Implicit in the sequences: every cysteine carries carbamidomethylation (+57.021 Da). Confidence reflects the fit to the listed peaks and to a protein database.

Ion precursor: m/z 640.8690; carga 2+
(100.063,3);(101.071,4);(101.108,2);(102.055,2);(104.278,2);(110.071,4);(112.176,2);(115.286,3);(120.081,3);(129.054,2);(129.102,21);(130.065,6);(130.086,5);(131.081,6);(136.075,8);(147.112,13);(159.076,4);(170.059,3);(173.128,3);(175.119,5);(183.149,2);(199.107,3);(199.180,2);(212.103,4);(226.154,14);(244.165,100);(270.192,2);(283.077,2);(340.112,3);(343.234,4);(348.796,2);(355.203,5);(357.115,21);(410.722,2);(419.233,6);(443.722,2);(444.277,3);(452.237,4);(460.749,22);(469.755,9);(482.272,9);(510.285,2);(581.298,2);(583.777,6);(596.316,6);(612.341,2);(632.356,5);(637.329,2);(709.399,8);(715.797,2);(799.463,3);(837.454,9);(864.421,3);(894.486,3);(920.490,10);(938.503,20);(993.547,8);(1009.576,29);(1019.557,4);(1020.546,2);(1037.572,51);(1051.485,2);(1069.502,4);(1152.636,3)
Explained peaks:
| m/z | ion |
|---|---|
| 244.17 | y2 |
| 1037.57 | b9 |
| 1009.58 | a9 |
| 460.75 | b8-H2O²⁺ |
| 129.10 | y1-H2O |
| 938.50 | b8 |
| 226.15 | y2-H2O |
| 147.11 | y1 |
| 920.49 | b8-H2O |
| 837.45 | b7 |
| 469.76 | b8²⁺ |
| 482.27 | b4 |
| 993.55 | y9-H2O |
| 709.40 | b6 |
| 419.23 | b7²⁺ |
| 596.32 | b5 |
| 130.09 | y1-NH3 |
| 632.36 | precursor-NH3²⁺ |
| 355.20 | b6²⁺ |
| 343.23 | y3 |
| 101.07 | immonium Q |
| 1019.56 | b9-H2O |
| 799.46 | y7 |
| 444.28 | y4 |
| 1020.55 | b9-NH3 |
| 410.72 | b7-NH3²⁺ |
| 101.11 | immonium K |
| 270.19 | b2 |
| 510.29 | b9-H2O²⁺ |
Best hit: RLPDNLQTVPK (65%); else RIPDNLQTVPK (30%)
Neutral mass: 1279.723 Da

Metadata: Species: Marchantia polymorpha. The sample: run type: fraction series; material: thallus with rhizoids; pooled conditions: Tak-1, Tak-2, Mpfer-1, Mpmri-1; extract: strong cation exchange fractionation; fraction: SCX fraction 8. Protein cleavage by trypsin. The peptide ions were fragmented by HCD; the mass spectrometer was Q Exactive Plus.